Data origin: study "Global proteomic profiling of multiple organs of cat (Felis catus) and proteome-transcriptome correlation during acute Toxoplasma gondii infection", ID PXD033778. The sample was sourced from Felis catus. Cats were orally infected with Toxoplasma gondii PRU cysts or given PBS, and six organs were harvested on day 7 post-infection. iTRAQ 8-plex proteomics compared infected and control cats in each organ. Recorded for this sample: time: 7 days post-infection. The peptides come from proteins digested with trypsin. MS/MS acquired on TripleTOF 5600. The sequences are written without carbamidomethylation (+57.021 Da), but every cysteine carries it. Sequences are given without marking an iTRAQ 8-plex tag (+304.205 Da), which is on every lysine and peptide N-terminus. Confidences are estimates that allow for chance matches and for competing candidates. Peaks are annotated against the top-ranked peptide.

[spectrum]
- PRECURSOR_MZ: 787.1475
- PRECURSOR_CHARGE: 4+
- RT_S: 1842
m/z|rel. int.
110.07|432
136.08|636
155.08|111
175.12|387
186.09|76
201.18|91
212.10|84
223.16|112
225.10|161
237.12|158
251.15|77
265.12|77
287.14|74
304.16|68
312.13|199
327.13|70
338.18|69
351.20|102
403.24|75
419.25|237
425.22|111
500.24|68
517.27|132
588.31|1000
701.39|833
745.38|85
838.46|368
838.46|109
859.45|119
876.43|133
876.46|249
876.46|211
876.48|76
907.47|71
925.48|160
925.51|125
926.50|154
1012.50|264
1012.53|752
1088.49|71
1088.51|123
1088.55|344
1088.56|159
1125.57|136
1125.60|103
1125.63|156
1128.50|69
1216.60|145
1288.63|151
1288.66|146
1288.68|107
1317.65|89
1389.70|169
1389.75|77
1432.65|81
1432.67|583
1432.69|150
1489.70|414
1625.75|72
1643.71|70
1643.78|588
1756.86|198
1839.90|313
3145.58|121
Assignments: 175.12 [y1 +R] | 304.16 [y2 +E] | 403.24 [y3 +V] | 517.27 [y4 +N] | 588.31 [y5 +A] | 701.39 [y6 +I] | 351.20 [y6^2] | 838.46 [y7 +H] | 925.48 [y8 +S] | 1012.53 [y9 +S] | 338.18 [y9^3] | 1125.60 [y10 +L] | 1288.66 [y11 +Y] | 1389.70 [y12 +T] | 419.25 [b1 +N] | 876.46 [b4 +WRD] | 1088.55 [b6 +PD] | 1216.60 [b7 +Q] | 1317.65 [b8 +T] | 1432.67 [b9 +D] | 1489.70 [b10 +G] | 1643.78 [b12 +PG] | 1756.86 [b13 +L] | 287.14 [y2-NH3] | 500.24 [y4-NH3] | 907.47 [y8-H2O] | 859.45 [b4-NH3] | 1625.75 [b12-H2O] | 1839.90 [b14-H2O] | 155.08 [int GP] | 186.09 [int AN] | 212.10 [int GPG] | 225.10 [int SH] | 237.12 [int TY-CO] | 265.12 [int TY] | 312.13 [int SSH] | 327.13 [int DGPG] | 425.22 [int LSSH] | 110.07 [imm H] | 136.08 [imm Y]
Candidate: NWRDPDQTDGPGLTYLSSHIANVER
Match probability: 99%
Close rivals: nothing close
PTMs: only the fixed ones
Molecular formula: C129[13C]7H209N40[15N]O45
Calculated mass: 3144.5531 Da
Share of listed intensity explained: 77%
Source protein: Gelsolin (GSN, A0ABI7X3H6)
Species: Felis catus
Measured neutral mass: 3144.561 Da